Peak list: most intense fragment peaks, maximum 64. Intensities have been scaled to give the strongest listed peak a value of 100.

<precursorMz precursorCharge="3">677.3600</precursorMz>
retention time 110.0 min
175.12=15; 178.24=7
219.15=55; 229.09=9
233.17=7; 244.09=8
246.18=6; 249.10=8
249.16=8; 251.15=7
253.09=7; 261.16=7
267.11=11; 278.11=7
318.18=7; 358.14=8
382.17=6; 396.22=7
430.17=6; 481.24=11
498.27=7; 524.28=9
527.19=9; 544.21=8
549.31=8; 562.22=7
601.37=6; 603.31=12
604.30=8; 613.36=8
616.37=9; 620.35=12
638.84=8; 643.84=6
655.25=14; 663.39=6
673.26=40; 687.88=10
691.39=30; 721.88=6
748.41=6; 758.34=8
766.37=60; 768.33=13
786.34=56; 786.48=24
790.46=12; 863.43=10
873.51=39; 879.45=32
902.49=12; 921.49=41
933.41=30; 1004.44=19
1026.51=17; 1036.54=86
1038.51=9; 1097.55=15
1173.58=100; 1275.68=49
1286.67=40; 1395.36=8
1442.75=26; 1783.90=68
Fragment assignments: {"y11": 1173.58, "a2": 219.15, "y9": 921.49, "y12": 1286.67, "y7": 691.39, "y14": 1442.75, "y1": 175.12, "y6": 620.35, "y8": 790.46, "internal GGN": 229.09, "y5": 549.31, "internal FL": 261.16, "internal HD": 253.09, "internal FL-CO": 233.17, "internal LH": 251.15, "y12++": 643.84, "y14++": 721.88}
Best hit: FVGGNIGVLHDMVAAGFLGR
Est. probability: 99%
Molecular formula: C92H144N26O24S
Calculated mass: 2029.0568 Da
Bonds covered: 9 of 19
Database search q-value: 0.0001
From protein: 3-hydroxyacyl-CoA dehydrogenase C-terminal domain-containing protein (g.34300, A0A1B6F8H7)
Residues: 191-210
Measured neutral mass: 2029.058 Da
Order not shown by the fragments: F1-I6, G7-V8, H10-D11, G16-G19

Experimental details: Spermatostyles microdissected from seminal vesicles, sperm removed, solubilised in Laemmli buffer, separated by SDS-PAGE into 4 slices, in-gel trypsin digestion; nanoLC C18 90 min gradient on Orbitrap Fusion Lumos, data-dependent top-20 CID MS/MS. Experimental condition: organism: Cuerna striata; material: spermatostyles (pooled from several males); extract: SDS-PAGE gel slice, in-gel tryptic digest; fraction: gel slice 3. Proteins were digested with trypsin. Measured on Orbitrap Fusion Lumos.